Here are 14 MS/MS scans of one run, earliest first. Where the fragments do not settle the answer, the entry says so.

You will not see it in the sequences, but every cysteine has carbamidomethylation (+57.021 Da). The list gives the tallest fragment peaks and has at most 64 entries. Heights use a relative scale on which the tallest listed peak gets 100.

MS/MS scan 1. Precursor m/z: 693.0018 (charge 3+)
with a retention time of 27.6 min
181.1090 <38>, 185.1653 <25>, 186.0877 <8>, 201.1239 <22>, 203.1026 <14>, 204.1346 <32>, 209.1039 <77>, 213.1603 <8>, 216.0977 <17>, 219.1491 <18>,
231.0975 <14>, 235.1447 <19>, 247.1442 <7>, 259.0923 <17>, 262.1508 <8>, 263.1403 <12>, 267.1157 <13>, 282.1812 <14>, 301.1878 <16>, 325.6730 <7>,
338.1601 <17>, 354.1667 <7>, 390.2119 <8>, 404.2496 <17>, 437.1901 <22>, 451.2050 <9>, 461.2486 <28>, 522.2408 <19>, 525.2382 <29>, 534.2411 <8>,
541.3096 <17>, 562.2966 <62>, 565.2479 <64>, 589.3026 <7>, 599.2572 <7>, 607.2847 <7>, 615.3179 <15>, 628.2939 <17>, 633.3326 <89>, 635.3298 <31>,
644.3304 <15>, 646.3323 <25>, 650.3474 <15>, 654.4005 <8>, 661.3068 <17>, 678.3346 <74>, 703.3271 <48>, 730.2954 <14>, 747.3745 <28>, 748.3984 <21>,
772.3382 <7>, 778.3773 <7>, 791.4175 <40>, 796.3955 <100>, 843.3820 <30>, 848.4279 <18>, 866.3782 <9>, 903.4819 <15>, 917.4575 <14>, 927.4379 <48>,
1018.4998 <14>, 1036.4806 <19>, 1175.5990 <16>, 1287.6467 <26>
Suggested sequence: [+43.0058]-AANHQIIGSSQMYATAQSR
Assignment confidence: 0.85
Close rivals: another sequence or form 0.15
Mods: carbamylation on the N-terminus
Peak assignments:
262.1508 y2
390.2119 y3
461.2486 y4
562.2966 y5
633.3326 y6
796.3955 y7
927.4379 y8
186.0877 b2
437.1901 b4
565.2479 b5
678.3346 b6
791.4175 b7
615.3179 y6-H2O
778.3773 y7-H2O
661.3068 b6-NH3
917.4575 b9-H2O
216.0977 int SQ
451.2050 int ANHQ

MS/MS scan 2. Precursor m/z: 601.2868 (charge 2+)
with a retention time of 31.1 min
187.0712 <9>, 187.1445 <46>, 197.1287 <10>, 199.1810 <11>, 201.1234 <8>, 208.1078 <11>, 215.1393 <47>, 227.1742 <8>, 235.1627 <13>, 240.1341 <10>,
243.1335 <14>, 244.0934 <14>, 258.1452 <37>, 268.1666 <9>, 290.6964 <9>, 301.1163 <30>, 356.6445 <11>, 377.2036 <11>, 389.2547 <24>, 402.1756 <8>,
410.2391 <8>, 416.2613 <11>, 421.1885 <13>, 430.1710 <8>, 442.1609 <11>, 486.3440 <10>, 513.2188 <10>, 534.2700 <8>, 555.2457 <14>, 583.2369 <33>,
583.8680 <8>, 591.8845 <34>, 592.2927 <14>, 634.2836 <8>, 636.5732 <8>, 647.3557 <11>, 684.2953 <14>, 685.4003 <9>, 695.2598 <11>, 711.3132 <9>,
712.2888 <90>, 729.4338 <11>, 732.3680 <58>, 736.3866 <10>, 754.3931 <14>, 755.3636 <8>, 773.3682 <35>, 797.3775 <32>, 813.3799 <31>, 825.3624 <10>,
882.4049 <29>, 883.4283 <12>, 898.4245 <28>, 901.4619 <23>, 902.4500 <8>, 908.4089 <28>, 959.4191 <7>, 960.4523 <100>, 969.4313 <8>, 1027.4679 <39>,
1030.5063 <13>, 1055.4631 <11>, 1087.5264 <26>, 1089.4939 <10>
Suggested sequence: NGEFIEITEK with a sodium ion in place of a proton (+21.982 Da); the site is not settled
Assignment confidence: 0.90
Peak assignments:
377.2036 y3
754.3931 y6
901.4619 y7
1030.5063 y8
1087.5264 y9
301.1163 b3
712.2888 b6
1055.4631 b9
258.1452 y2-H2O
736.3866 y6-H2O
430.1710 b4-H2O
695.2598 b6-NH3
908.4089 b8-H2O
684.2953 a6
1027.4679 a9

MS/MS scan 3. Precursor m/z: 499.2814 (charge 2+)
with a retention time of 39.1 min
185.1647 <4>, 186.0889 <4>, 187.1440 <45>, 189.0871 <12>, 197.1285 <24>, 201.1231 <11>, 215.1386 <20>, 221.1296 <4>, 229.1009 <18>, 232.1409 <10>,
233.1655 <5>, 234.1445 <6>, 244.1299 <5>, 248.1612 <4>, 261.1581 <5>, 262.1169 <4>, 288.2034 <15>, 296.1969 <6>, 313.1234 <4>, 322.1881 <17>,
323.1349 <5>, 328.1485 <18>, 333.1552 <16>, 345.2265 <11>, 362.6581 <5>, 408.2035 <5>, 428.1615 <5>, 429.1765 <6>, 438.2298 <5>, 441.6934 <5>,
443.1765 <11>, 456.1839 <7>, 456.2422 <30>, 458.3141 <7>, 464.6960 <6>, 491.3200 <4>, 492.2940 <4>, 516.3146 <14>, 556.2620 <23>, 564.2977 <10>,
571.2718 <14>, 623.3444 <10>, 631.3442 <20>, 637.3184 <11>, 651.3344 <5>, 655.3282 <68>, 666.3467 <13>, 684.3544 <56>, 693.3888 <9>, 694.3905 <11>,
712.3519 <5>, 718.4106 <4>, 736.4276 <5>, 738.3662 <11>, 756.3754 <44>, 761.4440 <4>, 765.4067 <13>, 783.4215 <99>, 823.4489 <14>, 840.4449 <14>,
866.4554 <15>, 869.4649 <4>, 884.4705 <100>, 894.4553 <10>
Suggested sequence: LTVLDSLSK and a sodium ion in place of a proton (+21.982 Da), position not fixed by the fragments
Assignment confidence: 0.90
Peak assignments:
234.1445 y2
571.2718 y5
684.3544 y6
783.4215 y7
884.4705 y8
215.1386 b2
564.2977 b5
651.3344 b6
666.3467 y6-H2O
765.4067 y7-H2O
866.4554 y8-H2O
197.1285 b2-H2O
296.1969 b3-H2O
187.1440 a2
201.1231 int TV

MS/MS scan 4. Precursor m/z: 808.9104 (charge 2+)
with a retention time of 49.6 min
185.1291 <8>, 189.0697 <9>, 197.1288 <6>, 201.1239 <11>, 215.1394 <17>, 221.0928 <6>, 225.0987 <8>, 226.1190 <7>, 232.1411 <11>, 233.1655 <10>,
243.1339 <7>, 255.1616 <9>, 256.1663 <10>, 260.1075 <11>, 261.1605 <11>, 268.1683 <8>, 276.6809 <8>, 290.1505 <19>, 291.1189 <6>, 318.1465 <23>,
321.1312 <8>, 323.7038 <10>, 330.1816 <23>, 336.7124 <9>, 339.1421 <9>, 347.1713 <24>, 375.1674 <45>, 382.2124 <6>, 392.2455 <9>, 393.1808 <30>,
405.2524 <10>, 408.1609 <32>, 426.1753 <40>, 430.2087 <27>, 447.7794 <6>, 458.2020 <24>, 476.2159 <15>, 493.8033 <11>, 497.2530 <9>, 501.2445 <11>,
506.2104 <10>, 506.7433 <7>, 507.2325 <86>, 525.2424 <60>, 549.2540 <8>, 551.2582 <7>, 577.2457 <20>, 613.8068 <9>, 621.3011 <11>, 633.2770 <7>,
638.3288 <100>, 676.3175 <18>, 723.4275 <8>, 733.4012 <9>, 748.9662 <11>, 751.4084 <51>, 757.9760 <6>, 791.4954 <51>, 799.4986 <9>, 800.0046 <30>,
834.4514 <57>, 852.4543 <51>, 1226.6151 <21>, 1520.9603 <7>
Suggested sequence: NSHSVIITPGYGMAVA
Assignment confidence: 0.90
Mods: none
Peak assignments:
339.1421 b3
426.1753 b4
525.2424 b5
638.3288 b6
751.4084 b7
852.4543 b8
1226.6151 b12
613.8068 b12^2
321.1312 b3-H2O
408.1609 b4-H2O
507.2325 b5-H2O
621.3011 b6-NH3
733.4012 b7-H2O
834.4514 b8-H2O
189.0697 int GM
197.1288 int IT-H2O
215.1394 int IT
221.0928 int GY
225.0987 int SH
260.1075 int GMA
318.1465 int PGY
375.1674 int PGYG
506.2104 int PGYGM
577.2457 int PGYGMA

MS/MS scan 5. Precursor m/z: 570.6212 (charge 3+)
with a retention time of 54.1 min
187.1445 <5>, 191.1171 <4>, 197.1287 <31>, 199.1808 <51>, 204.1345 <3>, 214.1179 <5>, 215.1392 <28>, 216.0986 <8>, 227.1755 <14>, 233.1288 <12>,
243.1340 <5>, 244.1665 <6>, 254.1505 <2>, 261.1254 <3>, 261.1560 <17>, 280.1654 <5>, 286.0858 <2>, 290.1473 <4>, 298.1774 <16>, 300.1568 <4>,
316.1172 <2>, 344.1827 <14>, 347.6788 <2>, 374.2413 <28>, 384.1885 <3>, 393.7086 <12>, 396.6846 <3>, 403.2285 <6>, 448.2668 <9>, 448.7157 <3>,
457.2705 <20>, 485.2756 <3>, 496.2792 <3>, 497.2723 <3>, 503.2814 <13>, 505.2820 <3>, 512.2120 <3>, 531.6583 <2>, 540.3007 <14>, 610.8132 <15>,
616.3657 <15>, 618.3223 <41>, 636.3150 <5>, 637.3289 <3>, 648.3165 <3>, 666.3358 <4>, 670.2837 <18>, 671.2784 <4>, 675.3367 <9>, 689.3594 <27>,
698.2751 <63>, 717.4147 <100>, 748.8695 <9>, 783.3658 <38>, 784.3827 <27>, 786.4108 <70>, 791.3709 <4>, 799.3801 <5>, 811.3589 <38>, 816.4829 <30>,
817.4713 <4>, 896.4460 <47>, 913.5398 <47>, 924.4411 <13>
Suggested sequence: AAAFEGELIPASQIDR with a sodium ion in place of a proton (+21.982 Da); the site is not settled
Assignment confidence: 0.90
Peak assignments:
290.1473 y2
403.2285 y3
618.3223 y5
689.3594 y6
786.4108 y7
393.7086 y7^2
610.8132 y11^2
675.3367 y12^2
748.8695 y13^2
784.3827 y14^2
214.1179 b3
698.2751 b7
811.3589 b8
924.4411 b9
666.3358 y12-H2O^2
670.2837 a7
783.3658 a8
896.4460 a9
384.1885 int PASQ
497.2723 int PASQI

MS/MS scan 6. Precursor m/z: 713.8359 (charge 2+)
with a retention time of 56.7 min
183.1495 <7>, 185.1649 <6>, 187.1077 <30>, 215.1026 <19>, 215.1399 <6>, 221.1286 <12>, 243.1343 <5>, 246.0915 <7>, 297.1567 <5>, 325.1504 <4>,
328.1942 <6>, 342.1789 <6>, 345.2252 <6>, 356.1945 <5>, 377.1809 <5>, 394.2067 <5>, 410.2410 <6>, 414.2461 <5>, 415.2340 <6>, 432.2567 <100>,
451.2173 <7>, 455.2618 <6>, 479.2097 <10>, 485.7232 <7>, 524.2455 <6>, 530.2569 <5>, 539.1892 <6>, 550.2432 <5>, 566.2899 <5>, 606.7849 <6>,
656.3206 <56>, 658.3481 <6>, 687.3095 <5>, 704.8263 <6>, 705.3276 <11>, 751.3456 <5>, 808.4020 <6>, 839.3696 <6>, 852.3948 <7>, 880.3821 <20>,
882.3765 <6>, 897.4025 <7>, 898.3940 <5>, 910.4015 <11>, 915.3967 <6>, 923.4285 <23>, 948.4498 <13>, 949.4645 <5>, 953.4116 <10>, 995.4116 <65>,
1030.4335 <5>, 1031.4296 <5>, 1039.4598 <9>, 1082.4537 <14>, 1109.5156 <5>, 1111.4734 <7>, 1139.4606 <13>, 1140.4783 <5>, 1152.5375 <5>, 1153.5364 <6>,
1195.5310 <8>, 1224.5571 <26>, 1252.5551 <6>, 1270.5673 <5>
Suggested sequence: DVLEAMQADSGIR and a sodium ion in place of a proton (+21.982 Da), position not fixed by the fragments
Assignment confidence: 0.90
Peak assignments:
345.2252 y3
432.2567 y4
948.4498 y9
606.7849 y11^2
656.3206 y12^2
215.1026 b2
479.2097 b4
550.2432 b5
880.3821 b8
995.4116 b9
1082.4537 b10
1139.4606 b11
1252.5551 b12
328.1942 y3-NH3
414.2461 y4-H2O
415.2340 y4-NH3
530.2569 y5-NH3
1195.5310 y11-NH3
187.1077 a2
451.2173 a4
852.3948 a8
1111.4734 a11
1224.5571 a12
704.8263 p-H2O^2
705.3276 p-NH3^2

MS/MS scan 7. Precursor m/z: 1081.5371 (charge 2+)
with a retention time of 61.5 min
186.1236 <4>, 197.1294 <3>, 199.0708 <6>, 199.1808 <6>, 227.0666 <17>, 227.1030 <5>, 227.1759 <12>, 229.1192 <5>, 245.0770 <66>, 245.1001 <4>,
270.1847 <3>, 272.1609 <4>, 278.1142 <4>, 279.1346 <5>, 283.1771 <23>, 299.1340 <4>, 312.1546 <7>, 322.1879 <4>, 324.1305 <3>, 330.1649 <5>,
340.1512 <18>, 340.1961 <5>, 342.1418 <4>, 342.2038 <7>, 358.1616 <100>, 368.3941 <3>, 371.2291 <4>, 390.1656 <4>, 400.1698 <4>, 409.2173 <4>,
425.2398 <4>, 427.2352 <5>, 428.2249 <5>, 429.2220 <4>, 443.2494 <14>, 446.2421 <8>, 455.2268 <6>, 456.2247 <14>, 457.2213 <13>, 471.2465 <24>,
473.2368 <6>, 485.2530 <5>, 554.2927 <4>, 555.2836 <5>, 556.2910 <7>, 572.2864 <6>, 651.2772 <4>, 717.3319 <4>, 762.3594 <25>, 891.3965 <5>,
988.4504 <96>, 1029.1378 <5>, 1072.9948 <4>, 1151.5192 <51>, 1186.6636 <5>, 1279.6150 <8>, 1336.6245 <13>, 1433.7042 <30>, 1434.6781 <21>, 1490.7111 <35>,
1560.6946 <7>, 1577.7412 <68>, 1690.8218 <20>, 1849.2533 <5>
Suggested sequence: EDLLISGPGKYPEYNFYR at M+1
Assignment confidence: 0.99
Mods: none
Peak assignments:
485.2530 y3
762.3594 y5
891.3965 y6
988.4504 y7
1151.5192 y8
1279.6150 y9
1336.6245 y10
1490.7111 y12
1577.7412 y13
1690.8218 y14
245.0770 b2
358.1616 b3
471.2465 b4
227.0666 b2-H2O
340.1512 b3-H2O
330.1649 a3
443.2494 a4
186.1236 int GK
199.1808 int LL-CO
227.1030 int PE
227.1759 int LL
229.1192 int DL
278.1142 int YN
283.1771 int PGK
299.1340 int SGPG
340.1961 int GPGK
342.2038 int DLL
371.2291 int LISG
390.1656 int YPE
446.2421 int PGKY
651.2772 int PEYNF

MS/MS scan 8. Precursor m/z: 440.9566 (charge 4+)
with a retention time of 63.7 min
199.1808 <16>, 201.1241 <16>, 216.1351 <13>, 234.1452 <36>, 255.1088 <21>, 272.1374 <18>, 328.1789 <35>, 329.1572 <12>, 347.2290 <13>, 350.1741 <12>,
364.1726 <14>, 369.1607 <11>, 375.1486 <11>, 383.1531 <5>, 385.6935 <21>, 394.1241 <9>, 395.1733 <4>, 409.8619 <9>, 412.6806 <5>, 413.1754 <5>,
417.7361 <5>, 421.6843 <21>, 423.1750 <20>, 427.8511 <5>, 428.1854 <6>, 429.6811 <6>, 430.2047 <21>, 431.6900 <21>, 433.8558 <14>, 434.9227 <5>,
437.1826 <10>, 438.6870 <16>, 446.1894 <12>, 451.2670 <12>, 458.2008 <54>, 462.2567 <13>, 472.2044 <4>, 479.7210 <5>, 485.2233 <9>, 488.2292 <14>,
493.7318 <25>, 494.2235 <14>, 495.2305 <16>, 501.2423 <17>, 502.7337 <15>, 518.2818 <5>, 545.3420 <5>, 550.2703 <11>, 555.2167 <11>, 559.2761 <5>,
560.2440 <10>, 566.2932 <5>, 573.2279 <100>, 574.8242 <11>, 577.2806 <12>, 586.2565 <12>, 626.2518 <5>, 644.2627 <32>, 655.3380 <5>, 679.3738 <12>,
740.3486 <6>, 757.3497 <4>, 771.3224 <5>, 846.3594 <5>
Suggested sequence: none found

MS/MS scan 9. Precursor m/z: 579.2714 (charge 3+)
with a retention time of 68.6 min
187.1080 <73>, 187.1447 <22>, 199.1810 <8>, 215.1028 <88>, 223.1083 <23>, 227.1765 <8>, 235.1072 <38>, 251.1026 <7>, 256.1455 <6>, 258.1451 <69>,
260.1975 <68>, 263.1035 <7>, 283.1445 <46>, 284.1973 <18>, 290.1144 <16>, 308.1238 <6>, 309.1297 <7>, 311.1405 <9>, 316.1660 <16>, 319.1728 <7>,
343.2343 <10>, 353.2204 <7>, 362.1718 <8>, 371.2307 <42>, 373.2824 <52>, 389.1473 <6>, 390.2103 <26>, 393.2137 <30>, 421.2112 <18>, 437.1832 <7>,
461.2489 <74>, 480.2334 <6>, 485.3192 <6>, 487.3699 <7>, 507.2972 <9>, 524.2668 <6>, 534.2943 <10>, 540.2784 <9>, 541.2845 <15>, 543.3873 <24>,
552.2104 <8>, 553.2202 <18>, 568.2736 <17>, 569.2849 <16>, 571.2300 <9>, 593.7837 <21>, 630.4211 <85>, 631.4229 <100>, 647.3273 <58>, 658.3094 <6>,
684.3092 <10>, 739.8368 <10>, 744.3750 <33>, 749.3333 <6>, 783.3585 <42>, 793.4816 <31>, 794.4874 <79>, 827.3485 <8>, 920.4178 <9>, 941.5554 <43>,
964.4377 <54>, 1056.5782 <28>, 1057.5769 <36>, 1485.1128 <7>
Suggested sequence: GISYETATFPWAASGR with a sodium ion in place of a proton (+21.982 Da); the site is not settled
Assignment confidence: 0.90
Peak assignments:
319.1728 y3
390.2103 y4
461.2489 y5
647.3273 y6
744.3750 y7
658.3094 y12^2
739.8368 y13^2
783.3585 y14^2
258.1451 b3
421.2112 b4
827.3485 b8-H2O
393.2137 a4

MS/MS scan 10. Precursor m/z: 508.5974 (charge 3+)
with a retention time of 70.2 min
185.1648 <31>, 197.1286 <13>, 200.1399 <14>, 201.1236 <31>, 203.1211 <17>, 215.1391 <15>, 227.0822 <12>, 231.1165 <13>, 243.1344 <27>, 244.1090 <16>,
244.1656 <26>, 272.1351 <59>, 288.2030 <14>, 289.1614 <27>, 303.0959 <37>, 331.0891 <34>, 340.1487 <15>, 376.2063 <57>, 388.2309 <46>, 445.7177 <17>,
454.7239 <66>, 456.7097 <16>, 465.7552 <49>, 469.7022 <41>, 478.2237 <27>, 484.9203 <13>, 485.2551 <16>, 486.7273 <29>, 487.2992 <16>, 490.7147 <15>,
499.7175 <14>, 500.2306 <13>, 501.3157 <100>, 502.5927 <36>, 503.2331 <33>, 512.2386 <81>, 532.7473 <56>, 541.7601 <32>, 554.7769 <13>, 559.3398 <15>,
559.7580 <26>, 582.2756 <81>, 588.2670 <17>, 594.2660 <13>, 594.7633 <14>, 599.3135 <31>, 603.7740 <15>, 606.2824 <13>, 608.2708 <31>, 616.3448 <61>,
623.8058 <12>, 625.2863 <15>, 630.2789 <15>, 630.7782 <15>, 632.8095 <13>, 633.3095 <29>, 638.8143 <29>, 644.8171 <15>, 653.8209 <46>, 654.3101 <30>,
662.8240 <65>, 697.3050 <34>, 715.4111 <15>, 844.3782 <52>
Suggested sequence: AKLESLVEDLVNR with a calcium ion in place of two protons (+37.947 Da) (unlocalised)
Assignment confidence: 0.90
Peak assignments:
289.1614 y2
388.2309 y3
501.3157 y4
616.3448 y5
541.7601 y9^2
606.2824 y10^2
662.8240 y11^2
484.9203 y12^3
200.1399 b2
454.7239 b8^2
512.2386 b9^2
272.1351 y2-NH3
599.3135 y5-NH3
653.8209 y11-H2O^2
654.3101 y11-NH3^2
445.7177 b8-H2O^2
503.2331 b9-H2O^2
502.5927 p-H2O^3
201.1236 int SL
215.1391 int LE-CO
243.1344 int LE
485.2551 y12^3+i

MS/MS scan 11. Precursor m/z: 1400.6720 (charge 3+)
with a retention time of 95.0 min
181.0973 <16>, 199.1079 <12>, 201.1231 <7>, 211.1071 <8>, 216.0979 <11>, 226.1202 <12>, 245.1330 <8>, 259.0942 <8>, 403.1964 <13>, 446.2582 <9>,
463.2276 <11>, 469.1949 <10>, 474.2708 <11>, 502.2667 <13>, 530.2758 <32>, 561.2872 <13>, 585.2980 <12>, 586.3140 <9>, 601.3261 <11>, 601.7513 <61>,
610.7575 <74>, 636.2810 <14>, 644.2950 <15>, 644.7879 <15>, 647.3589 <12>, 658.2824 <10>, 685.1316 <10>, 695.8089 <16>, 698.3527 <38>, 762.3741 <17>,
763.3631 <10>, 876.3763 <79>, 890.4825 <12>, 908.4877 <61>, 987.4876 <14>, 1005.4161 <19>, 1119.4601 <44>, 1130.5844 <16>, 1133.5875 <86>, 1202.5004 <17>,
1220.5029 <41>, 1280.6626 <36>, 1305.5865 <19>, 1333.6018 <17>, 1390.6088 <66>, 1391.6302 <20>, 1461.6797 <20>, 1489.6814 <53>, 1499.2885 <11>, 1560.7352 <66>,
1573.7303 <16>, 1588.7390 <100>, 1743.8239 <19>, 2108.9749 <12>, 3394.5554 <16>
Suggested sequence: RMIEACDENTIGVVPTFGVTYTGNYEFPQPLHDALDK at M+2
Assignment confidence: 0.98
Mods: only the fixed ones
Peak assignments:
446.2582 y4
561.2872 y5
698.3527 y6
908.4877 y8
1133.5875 y10
1280.6626 y11
1743.8239 y15
2108.9749 y18
201.1231 b3^2
530.2758 b4
876.3763 b7
1005.4161 b8
1119.4601 b9
1220.5029 b10
610.7575 b10^2
1333.6018 b11
1390.6088 b12
695.8089 b12^2
1489.6814 b13
1588.7390 b14
890.4825 y8-H2O
1202.5004 b10-H2O
601.7513 b10-H2O^2
658.2824 b11-H2O^2
1305.5865 a11
1461.6797 a13
181.0973 int PT-H2O
199.1079 int PT
216.0979 int NT
226.1202 int PQ
245.1330 int MI
403.1964 int PTFG
463.2276 int PLHD
502.2667 int PTFGV

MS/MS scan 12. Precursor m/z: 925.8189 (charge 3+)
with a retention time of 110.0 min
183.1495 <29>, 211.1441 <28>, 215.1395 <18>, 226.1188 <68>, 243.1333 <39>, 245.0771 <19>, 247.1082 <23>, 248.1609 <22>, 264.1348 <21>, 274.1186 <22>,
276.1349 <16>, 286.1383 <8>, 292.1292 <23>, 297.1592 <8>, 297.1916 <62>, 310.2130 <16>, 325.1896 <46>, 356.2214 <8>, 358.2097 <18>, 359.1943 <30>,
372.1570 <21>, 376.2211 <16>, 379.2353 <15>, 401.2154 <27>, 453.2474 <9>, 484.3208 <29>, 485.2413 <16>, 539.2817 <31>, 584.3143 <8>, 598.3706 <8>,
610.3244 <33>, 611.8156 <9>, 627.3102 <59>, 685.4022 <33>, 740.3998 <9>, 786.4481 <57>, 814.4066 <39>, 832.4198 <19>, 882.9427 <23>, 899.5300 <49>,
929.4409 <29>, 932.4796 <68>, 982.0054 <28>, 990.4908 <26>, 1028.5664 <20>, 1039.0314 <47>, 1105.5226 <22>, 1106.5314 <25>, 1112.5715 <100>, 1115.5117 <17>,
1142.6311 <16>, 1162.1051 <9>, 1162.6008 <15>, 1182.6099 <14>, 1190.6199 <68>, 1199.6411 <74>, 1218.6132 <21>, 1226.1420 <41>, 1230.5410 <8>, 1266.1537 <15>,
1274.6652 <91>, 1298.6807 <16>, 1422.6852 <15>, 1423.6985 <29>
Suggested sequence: unidentified

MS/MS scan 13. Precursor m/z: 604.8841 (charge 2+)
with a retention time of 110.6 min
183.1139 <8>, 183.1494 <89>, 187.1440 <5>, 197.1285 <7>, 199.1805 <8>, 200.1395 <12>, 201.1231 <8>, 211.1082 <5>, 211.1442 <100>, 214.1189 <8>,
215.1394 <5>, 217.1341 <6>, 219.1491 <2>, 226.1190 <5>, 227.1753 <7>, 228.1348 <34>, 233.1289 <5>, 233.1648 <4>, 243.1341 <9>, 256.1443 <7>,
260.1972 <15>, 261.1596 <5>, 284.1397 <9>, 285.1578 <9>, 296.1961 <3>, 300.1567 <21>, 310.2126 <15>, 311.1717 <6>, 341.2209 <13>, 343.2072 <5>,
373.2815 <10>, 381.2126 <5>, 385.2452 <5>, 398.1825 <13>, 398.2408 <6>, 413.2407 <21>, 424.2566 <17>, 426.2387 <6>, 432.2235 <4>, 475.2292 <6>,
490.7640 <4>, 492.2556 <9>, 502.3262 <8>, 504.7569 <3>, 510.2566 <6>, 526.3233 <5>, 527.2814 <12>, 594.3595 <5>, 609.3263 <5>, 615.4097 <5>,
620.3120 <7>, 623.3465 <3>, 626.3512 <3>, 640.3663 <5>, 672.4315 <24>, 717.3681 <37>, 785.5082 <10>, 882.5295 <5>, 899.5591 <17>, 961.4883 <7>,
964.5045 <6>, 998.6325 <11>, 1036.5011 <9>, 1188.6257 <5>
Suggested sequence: [+26.0157]-LAVNIGLEILK
Assignment confidence: 0.90
Mods: an acetaldehyde adduct on the N-terminus
Peak assignments:
260.1972 y2
373.2815 y3
502.3262 y4
615.4097 y5
672.4315 y6
785.5082 y7
899.5591 y8
998.6325 y9
211.1442 b2
310.2126 b3
424.2566 b4
594.3595 b6
882.5295 y8-NH3
183.1494 a2
199.1805 int IL-CO
200.1395 int NI-CO
214.1189 int VN
215.1394 int LE-CO
227.1753 int IL
228.1348 int NI
243.1341 int LE
285.1578 int AVN
300.1567 int GLE
398.2408 int AVNI
413.2407 int IGLE

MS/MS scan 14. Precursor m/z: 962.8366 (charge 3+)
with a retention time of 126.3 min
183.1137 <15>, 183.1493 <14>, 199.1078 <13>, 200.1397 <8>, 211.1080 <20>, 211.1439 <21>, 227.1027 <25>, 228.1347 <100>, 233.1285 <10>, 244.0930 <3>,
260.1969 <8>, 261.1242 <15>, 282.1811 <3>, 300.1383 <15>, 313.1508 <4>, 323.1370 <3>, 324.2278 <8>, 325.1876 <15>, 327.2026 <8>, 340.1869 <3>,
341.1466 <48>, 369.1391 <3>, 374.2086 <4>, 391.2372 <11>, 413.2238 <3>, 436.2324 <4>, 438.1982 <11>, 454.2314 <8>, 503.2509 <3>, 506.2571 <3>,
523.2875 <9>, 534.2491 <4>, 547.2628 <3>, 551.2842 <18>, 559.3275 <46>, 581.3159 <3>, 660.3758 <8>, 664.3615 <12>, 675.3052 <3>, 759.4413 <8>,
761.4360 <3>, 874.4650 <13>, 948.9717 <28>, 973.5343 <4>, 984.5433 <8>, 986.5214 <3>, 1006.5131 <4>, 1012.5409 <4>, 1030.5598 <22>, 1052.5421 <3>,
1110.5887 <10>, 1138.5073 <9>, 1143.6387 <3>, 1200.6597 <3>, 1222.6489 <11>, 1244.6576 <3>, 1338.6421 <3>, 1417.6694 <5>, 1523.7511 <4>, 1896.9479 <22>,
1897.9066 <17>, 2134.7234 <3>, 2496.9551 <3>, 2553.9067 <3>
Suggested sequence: LNVPENPIIPYIEGDGIGVDVTPAMLK + a sodium ion in place of a proton (+21.982 Da) (site open)
Assignment confidence: 0.90
Peak assignments:
260.1969 y2
391.2372 y3
559.3275 y5
660.3758 y6
759.4413 y7
874.4650 y8
973.5343 y9
1030.5598 y10
1143.6387 y11
1200.6597 y12
1523.7511 y15
1896.9479 y18
948.9717 y18^2
1110.5887 y21^2
228.1347 b2
327.2026 b3
374.2086 y3-NH3
1012.5409 y10-H2O
211.1080 b2-NH3
200.1397 a2
183.1493 int PI-CO
199.1078 int TP
211.1439 int PI
227.1027 int PE
233.1285 int PY-CO
244.0930 int EN
261.1242 int PY
300.1383 int PAM
323.1370 int PEN-H2O
324.2278 int PII
325.1876 int NPI
341.1466 int PEN
413.2238 int PAML
438.1982 int PENP
454.2314 int ENPI
551.2842 int PENPI
664.3615 int PENPII

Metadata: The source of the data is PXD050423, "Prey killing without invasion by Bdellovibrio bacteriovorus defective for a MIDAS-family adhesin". Experimental condition: organism: Escherichia coli prey with Bdellovibrio bacteriovorus predator; strain: B. bacteriovorus HD100 Δbd0875 on E. coli S17-1; material: empty bdelloplasts enriched by Percoll gradient; genotype: predator deletion of bd0875 (MIDAS adhesin). Digestion of the proteins employed trypsin. MS instrument: Q Exactive | fragmentation: HCD.